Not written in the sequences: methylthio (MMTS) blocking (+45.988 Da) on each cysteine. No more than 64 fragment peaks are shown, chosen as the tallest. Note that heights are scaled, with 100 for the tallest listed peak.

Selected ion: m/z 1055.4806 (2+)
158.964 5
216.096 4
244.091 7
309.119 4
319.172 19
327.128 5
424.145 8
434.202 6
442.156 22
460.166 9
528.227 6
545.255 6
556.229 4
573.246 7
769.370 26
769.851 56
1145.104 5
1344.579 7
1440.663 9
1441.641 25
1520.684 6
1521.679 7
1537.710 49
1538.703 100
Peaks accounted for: y3 at 319.172, y13 at 1440.663, y14 at 1537.710, y14²⁺ at 769.370, b2 at 244.091, b4 at 460.166, b5 at 573.246, y14-NH3 at 1520.684, b3-H2O at 327.128, b4-H2O at 442.156, b5-NH3 at 556.229, a2 at 216.096, a5 at 545.255, y14-NH3 13C at 1521.679
Candidate sequences:
  ENTDLPPSYEEITSTNGSR 90%
PTMs: none
Bonds covered: 5 of 18
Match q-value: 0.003
From protein: Protein PAL1 (PAL1, Q05518)
Protein positions: 159-177
Precursor neutral mass: 2108.947 Da

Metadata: Derived from Saccharomyces cerevisiae. The sample: material: whole cell lysate, affinity pulldown eluate; medium: YPD; time: mid-exponential phase. Cleavage enzyme: trypsin. Spectra from Q Exactive.